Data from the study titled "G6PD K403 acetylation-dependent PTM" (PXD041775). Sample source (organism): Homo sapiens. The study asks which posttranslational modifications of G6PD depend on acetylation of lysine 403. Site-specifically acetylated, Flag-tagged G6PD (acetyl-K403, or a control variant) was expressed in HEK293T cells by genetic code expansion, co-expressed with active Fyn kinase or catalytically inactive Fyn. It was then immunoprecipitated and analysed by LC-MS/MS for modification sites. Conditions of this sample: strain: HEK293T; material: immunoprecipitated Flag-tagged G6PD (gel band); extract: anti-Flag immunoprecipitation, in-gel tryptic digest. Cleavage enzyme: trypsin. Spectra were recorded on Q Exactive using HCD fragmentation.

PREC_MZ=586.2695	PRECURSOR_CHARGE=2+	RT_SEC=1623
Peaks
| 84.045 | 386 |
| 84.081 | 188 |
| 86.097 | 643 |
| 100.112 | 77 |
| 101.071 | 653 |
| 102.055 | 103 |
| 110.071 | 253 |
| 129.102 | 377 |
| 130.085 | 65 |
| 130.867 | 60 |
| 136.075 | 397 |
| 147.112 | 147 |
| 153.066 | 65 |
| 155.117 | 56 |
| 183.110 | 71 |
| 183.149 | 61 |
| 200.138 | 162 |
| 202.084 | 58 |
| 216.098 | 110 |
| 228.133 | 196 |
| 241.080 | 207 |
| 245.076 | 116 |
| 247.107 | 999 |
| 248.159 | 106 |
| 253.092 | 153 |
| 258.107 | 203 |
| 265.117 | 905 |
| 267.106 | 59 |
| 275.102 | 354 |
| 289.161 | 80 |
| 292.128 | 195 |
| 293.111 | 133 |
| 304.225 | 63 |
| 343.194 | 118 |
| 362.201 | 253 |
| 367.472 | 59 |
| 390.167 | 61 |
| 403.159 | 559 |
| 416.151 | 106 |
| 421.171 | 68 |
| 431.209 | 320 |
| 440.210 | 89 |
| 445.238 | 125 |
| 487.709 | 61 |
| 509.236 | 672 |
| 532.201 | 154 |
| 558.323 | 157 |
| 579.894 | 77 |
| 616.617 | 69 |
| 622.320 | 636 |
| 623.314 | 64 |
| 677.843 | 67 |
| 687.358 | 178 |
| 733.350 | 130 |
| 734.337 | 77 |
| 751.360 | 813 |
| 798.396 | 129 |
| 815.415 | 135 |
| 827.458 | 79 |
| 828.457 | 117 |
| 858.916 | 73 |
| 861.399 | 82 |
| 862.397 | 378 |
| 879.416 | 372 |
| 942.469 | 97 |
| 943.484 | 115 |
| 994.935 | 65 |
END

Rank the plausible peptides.
EYQELM[+15.9949]NTK (confidence 99%)

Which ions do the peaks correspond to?
265.117 [a2], 751.360 [y6], 509.236 [y4], 101.071 [imm Q], 86.097 [imm L/I], 622.320 [y5], 403.159 [b3-H2O], 136.075 [imm Y], 84.045 [imm E-H2O], 862.397 [y7-NH3], 129.102 [y1-H2O], 879.416 [y7], 275.102 [b2-H2O], 431.209 [y7-H2O^2], 362.201 [y3], 258.107 [int QE], 292.128 [int YQ], 84.081 [imm K-NH3], 558.323 [y5-CH4SO], 532.201 [b4-H2O], 147.112 [y1], 293.111 [b2], 733.350 [y6-H2O], 445.238 [y4-CH4SO], 216.098 [int NT], 248.159 [y2], 102.055 [a1], 440.210 [y7^2], 734.337 [y6-NH3], 421.171 [b3], 130.085 [y1-NH3], 390.167 [int ELM[+15.9949]]

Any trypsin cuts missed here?
None.

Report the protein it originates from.
Keratin, type II cytoskeletal 5 (KRT5, P13647), residues 452 to 460.